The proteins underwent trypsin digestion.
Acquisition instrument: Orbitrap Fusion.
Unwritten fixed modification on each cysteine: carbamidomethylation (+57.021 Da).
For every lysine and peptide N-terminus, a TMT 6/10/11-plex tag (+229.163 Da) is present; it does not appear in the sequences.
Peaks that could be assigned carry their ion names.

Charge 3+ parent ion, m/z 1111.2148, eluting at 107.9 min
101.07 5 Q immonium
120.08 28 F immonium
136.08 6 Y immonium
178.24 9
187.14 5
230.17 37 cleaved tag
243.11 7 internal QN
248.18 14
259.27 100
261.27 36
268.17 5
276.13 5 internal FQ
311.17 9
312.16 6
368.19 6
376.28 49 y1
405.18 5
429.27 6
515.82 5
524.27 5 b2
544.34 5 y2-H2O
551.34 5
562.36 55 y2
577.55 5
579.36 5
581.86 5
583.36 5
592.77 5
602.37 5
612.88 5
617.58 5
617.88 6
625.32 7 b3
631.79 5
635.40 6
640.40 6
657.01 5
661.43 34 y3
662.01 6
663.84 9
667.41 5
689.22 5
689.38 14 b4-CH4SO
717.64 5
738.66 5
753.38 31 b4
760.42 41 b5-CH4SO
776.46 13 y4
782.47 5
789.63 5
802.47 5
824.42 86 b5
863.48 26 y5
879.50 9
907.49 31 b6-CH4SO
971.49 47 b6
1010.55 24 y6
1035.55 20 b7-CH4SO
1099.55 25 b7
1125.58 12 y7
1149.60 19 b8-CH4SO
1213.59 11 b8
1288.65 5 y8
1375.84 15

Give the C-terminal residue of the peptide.
Lysine (K).

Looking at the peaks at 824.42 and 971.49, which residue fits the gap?
It works out to 147.07, which fits phenylalanine (F) (residue mass 147.07).

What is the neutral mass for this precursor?
From (m/z − 1.00728) × 3 we get 3330.623 Da.

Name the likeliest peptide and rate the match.
M[+15.9949]FTQAFQNLTLESGETYDFSDVWK
Confidence in the match: confident, 99%

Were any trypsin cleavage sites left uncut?
None present.

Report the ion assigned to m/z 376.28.
That's y1 at m/z 376.28, in other words the last residue (K), charge 1+.

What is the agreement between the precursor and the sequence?
Theory gives m/z 1111.2126; the error is then +2.0 ppm.